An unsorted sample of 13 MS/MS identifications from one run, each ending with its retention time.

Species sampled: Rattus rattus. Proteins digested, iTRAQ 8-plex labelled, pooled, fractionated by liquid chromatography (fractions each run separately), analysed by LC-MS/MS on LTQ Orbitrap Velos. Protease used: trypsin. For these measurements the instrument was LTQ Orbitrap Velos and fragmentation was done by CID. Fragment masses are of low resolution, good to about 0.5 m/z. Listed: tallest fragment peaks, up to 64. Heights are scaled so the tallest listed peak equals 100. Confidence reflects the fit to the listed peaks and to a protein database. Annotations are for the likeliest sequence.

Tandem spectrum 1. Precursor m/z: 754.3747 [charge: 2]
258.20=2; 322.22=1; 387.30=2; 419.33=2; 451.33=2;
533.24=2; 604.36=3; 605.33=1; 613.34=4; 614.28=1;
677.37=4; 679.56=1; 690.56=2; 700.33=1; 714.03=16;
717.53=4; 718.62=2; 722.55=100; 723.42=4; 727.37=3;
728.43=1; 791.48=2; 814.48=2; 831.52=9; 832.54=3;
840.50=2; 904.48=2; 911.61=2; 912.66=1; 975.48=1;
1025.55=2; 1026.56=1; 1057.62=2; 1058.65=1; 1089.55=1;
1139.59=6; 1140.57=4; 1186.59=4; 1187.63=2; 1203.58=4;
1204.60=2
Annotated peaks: {"y2": 322.22, "y5": 677.37, "y6": 791.48, "b1": 419.33, "b2": 533.24, "b3": 604.36, "b4": 717.53, "b5": 831.52, "b7": 1057.62, "b8": 1186.59, "b3+i": 605.33, "b4+i": 718.62, "b5+i": 832.54, "b7+i": 1058.65, "b8+i": 1187.63}
Shortlist:
  (itraq8)-NNALNPEEM(ox)R (0.99)
RT: 16.2 min

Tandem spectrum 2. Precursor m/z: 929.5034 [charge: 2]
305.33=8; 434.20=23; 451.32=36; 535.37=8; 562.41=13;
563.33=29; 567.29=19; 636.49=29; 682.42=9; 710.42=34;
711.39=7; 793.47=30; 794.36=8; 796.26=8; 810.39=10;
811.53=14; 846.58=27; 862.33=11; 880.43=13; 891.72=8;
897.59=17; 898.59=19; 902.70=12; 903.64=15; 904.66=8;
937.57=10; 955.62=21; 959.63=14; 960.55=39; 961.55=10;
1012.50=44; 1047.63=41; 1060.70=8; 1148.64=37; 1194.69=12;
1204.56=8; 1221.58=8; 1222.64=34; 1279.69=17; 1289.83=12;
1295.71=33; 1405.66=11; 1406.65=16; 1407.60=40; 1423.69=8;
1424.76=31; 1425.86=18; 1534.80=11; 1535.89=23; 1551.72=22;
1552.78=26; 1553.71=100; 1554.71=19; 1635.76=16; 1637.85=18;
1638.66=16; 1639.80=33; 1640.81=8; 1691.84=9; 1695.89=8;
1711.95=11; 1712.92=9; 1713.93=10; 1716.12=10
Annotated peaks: {"y1": 451.32, "y3": 636.49, "y5": 846.58, "y6": 903.64, "y7": 960.55, "y8": 1047.63, "y9": 1148.64, "y10": 1295.71, "y11": 1424.76, "b1": 434.20, "b2": 563.33, "b3": 710.42, "b4": 811.53, "b5": 898.59, "b6": 955.62, "b7": 1012.50, "b9": 1222.64, "b10": 1279.69, "b11": 1407.60, "y2-NH3": 562.41, "b4-H2O": 793.47, "b5-H2O": 880.43, "b9-H2O": 1204.56, "a2": 535.37, "a3": 682.42, "a9": 1194.69, "b3+i": 711.39, "b4-H2O+i": 794.36, "y6+i": 904.66, "y7+i": 961.55, "y11+i": 1425.86}
Shortlist:
  (itraq8)-EEFTSGGPLGQK(itraq8) (0.90)
RT: 41.2 min

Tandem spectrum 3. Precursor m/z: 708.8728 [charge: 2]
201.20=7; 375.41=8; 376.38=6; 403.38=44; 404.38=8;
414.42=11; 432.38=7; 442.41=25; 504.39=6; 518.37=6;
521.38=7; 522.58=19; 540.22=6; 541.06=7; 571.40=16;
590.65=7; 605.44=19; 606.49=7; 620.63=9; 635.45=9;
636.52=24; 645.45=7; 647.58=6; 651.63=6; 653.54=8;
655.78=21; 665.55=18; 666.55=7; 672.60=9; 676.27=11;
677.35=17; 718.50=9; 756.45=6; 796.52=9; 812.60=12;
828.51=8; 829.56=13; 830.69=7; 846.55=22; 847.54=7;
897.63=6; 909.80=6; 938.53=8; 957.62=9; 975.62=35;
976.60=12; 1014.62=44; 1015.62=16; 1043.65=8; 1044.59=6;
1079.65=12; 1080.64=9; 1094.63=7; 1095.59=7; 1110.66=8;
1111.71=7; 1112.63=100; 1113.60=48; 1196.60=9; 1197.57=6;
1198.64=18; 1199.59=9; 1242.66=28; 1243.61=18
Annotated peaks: {"y3": 403.38, "y4": 518.37, "y5": 605.44, "y6": 718.50, "y7": 846.55, "y8": 975.62, "b1": 442.41, "b2": 571.40, "b4": 812.60, "b6": 1014.62, "b8": 1242.66, "y7-H2O": 828.51, "y7-NH3": 829.56, "y8-H2O": 957.62, "b7-NH3": 1110.66, "a1": 414.42, "y3+i": 404.38, "y5+i": 606.49, "y7-NH3+i": 830.69, "y7+i": 847.54, "y8+i": 976.60, "b6+i": 1015.62, "b7-NH3+i": 1111.71, "b8+i": 1243.61}
Shortlist:
  (itraq8)-HEQISDLDR (0.99)
RT: 16.4 min

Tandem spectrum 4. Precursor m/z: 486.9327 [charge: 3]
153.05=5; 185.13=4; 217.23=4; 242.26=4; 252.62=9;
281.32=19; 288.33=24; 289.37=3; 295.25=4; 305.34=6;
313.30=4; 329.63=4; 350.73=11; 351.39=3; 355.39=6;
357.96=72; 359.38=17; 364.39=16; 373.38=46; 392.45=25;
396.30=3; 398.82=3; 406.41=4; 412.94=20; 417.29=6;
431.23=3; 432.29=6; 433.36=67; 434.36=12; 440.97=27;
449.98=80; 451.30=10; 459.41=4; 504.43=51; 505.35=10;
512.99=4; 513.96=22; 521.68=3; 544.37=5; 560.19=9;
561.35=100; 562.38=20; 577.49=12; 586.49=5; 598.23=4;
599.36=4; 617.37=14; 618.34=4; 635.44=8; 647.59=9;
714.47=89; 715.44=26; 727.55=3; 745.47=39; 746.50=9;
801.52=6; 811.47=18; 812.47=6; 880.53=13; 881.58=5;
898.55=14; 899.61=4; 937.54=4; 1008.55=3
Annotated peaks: {"y2": 288.33, "y3": 417.29, "y5": 617.37, "y6": 714.47, "y6^2": 357.96, "y7": 801.52, "y8": 898.55, "y8^2": 449.98, "y10^2": 513.96, "b1": 433.36, "b2": 504.43, "b3": 561.35, "b3^2": 281.32, "b5": 745.47, "b5^2": 373.38, "b9^2": 586.49, "y7-H2O^2": 392.45, "y8-H2O": 880.53, "y8-H2O^2": 440.97, "y9-H2O": 937.54, "y10-H2O": 1008.55, "b3-NH3": 544.37, "b5-H2O": 727.55, "b5-H2O^2": 364.39, "b6-H2O^2": 412.94, "b8-H2O^2": 512.99, "b9-H2O^2": 577.49, "b1+i": 434.36, "b2+i": 505.35, "b3+i": 562.38, "y5+i": 618.34, "y6+i": 715.44, "b5+i": 746.50, "y8-H2O+i": 881.58, "y8+i": 899.61}
Shortlist:
  (itraq8)-QAGPSPEAELR (0.99)
RT: 25.9 min

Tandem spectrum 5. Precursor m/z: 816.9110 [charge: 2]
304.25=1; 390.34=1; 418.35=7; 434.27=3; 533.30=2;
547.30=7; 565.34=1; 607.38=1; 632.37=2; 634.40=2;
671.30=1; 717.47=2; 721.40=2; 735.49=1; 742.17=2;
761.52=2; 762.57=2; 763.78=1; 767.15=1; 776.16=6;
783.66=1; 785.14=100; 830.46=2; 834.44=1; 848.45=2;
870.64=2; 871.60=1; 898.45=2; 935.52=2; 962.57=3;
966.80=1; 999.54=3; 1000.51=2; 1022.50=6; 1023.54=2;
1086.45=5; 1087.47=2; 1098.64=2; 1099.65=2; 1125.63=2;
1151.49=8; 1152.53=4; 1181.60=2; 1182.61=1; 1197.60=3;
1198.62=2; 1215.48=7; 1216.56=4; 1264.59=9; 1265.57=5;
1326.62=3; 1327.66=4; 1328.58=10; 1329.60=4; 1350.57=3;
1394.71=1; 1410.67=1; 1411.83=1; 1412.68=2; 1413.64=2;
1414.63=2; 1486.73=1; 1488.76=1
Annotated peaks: {"y6": 785.14, "y8": 999.54, "y9": 1086.45, "y10": 1215.48, "b1": 418.35, "b2": 547.30, "b5": 848.45, "b6": 962.57, "b7": 1125.63, "b9": 1329.60, "y3-NH3": 434.27, "y10-H2O": 1197.60, "b4-H2O": 717.47, "y8+i": 1000.51, "y9+i": 1087.47, "y10-H2O+i": 1198.62, "y10+i": 1216.56}
Shortlist:
  (itraq8)-LESTLNYGM(ox)ER (0.99)
RT: 42.6 min

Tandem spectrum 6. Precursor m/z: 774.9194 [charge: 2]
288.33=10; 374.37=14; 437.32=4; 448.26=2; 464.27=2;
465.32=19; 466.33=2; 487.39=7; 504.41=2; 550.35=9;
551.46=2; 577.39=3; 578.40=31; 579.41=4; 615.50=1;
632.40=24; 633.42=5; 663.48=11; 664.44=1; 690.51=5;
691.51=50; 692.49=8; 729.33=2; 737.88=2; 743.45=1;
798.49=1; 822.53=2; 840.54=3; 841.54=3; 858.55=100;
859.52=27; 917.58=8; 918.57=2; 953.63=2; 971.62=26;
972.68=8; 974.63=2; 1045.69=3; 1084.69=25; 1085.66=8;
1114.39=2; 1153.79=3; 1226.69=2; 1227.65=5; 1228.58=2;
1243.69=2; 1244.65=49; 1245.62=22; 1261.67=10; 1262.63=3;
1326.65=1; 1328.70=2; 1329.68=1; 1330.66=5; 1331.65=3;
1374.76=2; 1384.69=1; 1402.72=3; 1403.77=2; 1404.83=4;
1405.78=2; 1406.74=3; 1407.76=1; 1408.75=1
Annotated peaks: {"y2": 288.33, "y6": 632.40, "y8": 858.55, "y9": 971.62, "y10": 1084.69, "b1": 465.32, "b2": 578.40, "b3": 691.51, "b5": 917.58, "b6": 974.63, "b7": 1045.69, "b9": 1261.67, "b10": 1374.76, "y4-NH3": 487.39, "y8-H2O": 840.54, "y8-NH3": 841.54, "b9-H2O": 1243.69, "b9-NH3": 1244.65, "a1": 437.32, "a2": 550.35, "a3": 663.48, "b1+i": 466.33, "b2+i": 579.41, "y6+i": 633.42, "b3+i": 692.49, "y8+i": 859.52, "b5+i": 918.57, "y9+i": 972.68, "y10+i": 1085.66, "b9-NH3+i": 1245.62, "b9+i": 1262.63}
Shortlist:
  (itraq8)-C(cam)LLPEGASELR (0.99)
RT: 45.0 min

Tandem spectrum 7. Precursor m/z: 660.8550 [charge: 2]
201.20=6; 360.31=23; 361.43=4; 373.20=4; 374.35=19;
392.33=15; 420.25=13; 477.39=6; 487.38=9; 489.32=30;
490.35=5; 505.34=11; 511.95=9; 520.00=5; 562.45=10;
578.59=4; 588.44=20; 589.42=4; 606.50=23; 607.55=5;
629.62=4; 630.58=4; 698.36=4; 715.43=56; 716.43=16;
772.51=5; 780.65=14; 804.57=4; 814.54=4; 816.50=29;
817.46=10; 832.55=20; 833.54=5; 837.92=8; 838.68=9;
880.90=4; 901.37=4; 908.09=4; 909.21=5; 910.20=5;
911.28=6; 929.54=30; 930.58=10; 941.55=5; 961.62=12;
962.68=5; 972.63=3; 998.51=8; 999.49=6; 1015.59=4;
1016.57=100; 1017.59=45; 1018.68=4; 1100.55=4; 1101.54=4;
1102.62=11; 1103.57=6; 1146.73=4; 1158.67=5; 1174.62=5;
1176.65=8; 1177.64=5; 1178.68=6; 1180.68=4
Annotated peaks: {"y3": 360.31, "y4": 489.32, "y6": 715.43, "y7": 816.50, "y8": 929.54, "b1": 392.33, "b2": 505.34, "b3": 606.50, "b5": 832.55, "b6": 961.62, "b8": 1146.73, "y6-NH3": 698.36, "b2-H2O": 487.38, "b3-H2O": 588.44, "b5-H2O": 814.54, "a2": 477.39, "a3": 578.59, "a5": 804.57, "y3+i": 361.43, "y4+i": 490.35, "b3+i": 607.55, "y6+i": 716.43, "y7+i": 817.46, "b5+i": 833.54, "y8+i": 930.58, "b6+i": 962.68}
Shortlist:
  (itraq8)-SLTPEEGQR (0.99)
RT: 15.6 min

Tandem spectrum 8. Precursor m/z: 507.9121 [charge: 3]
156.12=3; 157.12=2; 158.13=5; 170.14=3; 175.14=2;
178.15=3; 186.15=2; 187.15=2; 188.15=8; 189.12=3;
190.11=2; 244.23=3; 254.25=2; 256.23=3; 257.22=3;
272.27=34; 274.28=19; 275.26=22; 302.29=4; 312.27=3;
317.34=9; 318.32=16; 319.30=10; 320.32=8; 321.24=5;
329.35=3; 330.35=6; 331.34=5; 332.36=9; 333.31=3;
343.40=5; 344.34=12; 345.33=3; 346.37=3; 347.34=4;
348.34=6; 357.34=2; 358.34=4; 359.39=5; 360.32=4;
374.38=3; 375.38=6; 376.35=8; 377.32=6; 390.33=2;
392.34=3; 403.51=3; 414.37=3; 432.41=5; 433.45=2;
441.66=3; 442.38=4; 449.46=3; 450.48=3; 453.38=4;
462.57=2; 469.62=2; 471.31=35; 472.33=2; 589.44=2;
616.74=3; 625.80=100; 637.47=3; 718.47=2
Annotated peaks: {"y1": 175.14, "y2": 272.27, "b1": 442.38, "b3": 718.47, "b8^2": 625.80}
Shortlist:
  (itraq8)-HFESQSDDPR (0.85)
RT: 12.0 min

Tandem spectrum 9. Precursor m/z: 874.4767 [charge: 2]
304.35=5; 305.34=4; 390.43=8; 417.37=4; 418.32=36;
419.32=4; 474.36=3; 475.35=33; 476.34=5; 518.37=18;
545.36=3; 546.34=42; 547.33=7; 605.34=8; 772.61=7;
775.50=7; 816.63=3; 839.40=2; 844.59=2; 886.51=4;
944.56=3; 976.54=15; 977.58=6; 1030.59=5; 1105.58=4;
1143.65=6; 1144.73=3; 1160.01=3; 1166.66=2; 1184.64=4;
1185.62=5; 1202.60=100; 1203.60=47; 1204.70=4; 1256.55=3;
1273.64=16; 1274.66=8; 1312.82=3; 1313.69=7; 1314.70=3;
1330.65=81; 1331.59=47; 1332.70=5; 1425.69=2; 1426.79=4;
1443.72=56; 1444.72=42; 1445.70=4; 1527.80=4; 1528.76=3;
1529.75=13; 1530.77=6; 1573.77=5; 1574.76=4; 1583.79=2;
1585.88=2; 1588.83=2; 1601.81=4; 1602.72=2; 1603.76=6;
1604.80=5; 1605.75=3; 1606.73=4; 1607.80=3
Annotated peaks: {"y3": 417.37, "y5": 605.34, "y7": 775.50, "y9": 976.54, "y10": 1105.58, "y11": 1202.60, "y12": 1273.64, "y13": 1330.65, "b1": 418.32, "b2": 475.35, "b3": 546.34, "b5": 772.61, "b6": 886.51, "b8": 1030.59, "b9": 1143.65, "b13": 1573.77, "y11-H2O": 1184.64, "y11-NH3": 1185.62, "y12-NH3": 1256.55, "b12-H2O": 1426.79, "a1": 390.43, "a3 or y4": 518.37, "b1+i": 419.32, "b2+i": 476.34, "b3+i": 547.33, "y9+i": 977.58, "b9+i": 1144.73, "y11+i": 1203.60, "y12+i": 1274.66, "y13+i": 1331.59, "b13+i": 1574.76}
Shortlist:
  (itraq8)-LGAPENSGISTLER (0.99)
RT: 42.7 min

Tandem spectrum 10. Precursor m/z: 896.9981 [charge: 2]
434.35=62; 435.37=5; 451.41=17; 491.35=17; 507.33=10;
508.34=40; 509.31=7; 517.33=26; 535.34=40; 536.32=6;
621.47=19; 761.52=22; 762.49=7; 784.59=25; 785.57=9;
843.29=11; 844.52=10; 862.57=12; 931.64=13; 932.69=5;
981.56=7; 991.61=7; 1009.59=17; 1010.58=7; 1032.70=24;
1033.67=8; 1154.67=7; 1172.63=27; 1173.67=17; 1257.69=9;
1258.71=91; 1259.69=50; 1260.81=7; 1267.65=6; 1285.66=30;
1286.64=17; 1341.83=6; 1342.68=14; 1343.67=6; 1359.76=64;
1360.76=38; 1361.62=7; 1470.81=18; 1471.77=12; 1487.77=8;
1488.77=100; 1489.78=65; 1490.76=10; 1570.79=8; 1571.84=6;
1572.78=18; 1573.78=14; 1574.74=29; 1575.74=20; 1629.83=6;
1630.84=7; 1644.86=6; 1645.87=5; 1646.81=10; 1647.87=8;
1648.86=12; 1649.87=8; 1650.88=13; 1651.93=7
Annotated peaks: {"y1": 451.41, "y2": 508.34, "y3": 621.47, "y4": 784.59, "y5": 931.64, "y6": 1032.70, "y8": 1258.71, "y9": 1359.76, "b1": 434.35, "b2": 535.34, "b4": 761.52, "b5": 862.57, "b6": 1009.59, "b7": 1172.63, "b8": 1285.66, "b9": 1342.68, "y2-NH3": 491.35, "y9-H2O": 1341.83, "b2-H2O": 517.33, "b6-H2O": 991.61, "b7-H2O": 1154.67, "b8-H2O": 1267.65, "a2": 507.33, "a6": 981.56, "a8": 1257.69, "b1+i": 435.37, "y2+i": 509.31, "b2+i": 536.32, "b4+i": 762.49, "y4+i": 785.57, "y5+i": 932.69, "b6+i": 1010.58, "y6+i": 1033.67, "b7+i": 1173.67, "y8+i": 1259.69, "b8+i": 1286.64, "b9+i": 1343.67, "y9+i": 1360.76}
Shortlist:
  (itraq8)-ETPETFYIGK(itraq8) (0.99)
RT: 44.8 min

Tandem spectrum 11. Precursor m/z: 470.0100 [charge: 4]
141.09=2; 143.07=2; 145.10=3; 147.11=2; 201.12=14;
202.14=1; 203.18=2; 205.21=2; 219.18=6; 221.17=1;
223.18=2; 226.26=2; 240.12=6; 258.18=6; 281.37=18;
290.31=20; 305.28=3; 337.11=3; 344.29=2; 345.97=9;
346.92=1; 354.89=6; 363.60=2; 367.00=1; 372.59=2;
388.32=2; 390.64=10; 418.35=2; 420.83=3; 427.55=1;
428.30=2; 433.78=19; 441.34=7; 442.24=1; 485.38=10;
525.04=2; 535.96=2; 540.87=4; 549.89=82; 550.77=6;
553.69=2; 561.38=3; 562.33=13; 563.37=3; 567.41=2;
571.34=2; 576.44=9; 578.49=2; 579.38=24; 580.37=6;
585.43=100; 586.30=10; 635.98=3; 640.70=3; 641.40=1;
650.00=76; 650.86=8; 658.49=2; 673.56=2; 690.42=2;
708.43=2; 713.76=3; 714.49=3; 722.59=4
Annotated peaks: {"y2": 579.38, "y2^2": 290.31, "b5^2": 420.83, "b6^2": 485.38, "b7^2": 549.89, "b8^2": 585.43, "b9^2": 650.00, "y2-H2O": 561.38, "y2-NH3": 562.33, "y3-H2O": 690.42, "y2-NH3+i": 563.37, "y2+i": 580.37}
Shortlist:
  (itraq8)-LHGLDEEAEQK(itraq8) (0.99)
RT: 35.8 min

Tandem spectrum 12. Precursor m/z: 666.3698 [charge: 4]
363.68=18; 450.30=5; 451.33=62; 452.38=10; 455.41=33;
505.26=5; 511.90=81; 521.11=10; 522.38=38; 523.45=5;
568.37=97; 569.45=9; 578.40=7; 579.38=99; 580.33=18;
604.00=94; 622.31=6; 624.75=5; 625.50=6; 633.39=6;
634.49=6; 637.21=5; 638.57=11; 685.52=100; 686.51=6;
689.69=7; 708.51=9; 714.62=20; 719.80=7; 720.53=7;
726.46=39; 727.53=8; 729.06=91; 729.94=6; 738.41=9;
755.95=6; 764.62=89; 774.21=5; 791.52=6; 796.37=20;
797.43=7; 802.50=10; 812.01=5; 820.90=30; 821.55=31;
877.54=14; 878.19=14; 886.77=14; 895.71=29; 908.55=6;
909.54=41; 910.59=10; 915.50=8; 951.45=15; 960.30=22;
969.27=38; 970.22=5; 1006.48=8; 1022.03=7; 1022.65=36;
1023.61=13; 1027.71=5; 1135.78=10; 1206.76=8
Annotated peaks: {"y1": 451.33, "y2": 522.38, "y3": 579.38, "y4": 726.46, "y4^2": 363.68, "y10^2": 685.52, "y11^2": 729.06, "y12^2": 764.62, "y13^2": 820.90, "y14^2": 877.54, "b4": 796.37, "b5": 909.54, "b5^2": 455.41, "b6": 1022.65, "b7": 1135.78, "b8": 1206.76, "b8^2": 604.00, "b14^2": 895.71, "b15^2": 969.27, "y4-H2O": 708.51, "y13-H2O^2": 812.01, "b9-H2O^2": 638.57, "b14-H2O^2": 886.77, "b15-H2O^2": 960.30, "y1+i": 452.38, "y2+i": 523.45, "y3+i": 580.33, "y4+i": 727.53, "b4+i": 797.43, "b5+i": 910.59, "b6+i": 1023.61}
Shortlist:
  (itraq8)-AEYQILLASPEVNGFFGAK(itraq8) (0.99)
RT: 61.5 min

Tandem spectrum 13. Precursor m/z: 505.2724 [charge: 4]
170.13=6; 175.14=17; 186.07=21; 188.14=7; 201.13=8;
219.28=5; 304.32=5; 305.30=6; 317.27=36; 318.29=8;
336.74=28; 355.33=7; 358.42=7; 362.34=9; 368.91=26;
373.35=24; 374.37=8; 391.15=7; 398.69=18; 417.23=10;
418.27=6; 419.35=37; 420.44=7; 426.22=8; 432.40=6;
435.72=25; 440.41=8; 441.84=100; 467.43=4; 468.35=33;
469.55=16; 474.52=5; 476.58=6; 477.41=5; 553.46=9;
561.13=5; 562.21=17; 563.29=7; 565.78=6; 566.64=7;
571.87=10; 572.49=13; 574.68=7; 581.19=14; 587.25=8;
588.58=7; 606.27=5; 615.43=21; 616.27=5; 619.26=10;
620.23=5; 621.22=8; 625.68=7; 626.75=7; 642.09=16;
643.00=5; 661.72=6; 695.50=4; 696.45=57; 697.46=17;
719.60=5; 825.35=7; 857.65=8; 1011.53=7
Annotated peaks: {"y1": 175.14, "y2": 304.32, "y4^2": 426.22, "y5^3": 336.74, "y6^2": 562.21, "y7^3": 398.69, "y8^3": 441.84, "b1": 468.35, "b2": 581.19, "b3": 696.45, "b4": 825.35, "b6": 1011.53, "b8^2": 642.09, "b9^3": 572.49, "b10^3": 615.43, "a2 or y6-NH3^2": 553.46, "b3+i": 697.46}
Shortlist:
  (itraq8)-YLDEADRDK(itraq8)ER (0.99)
RT: 27.3 min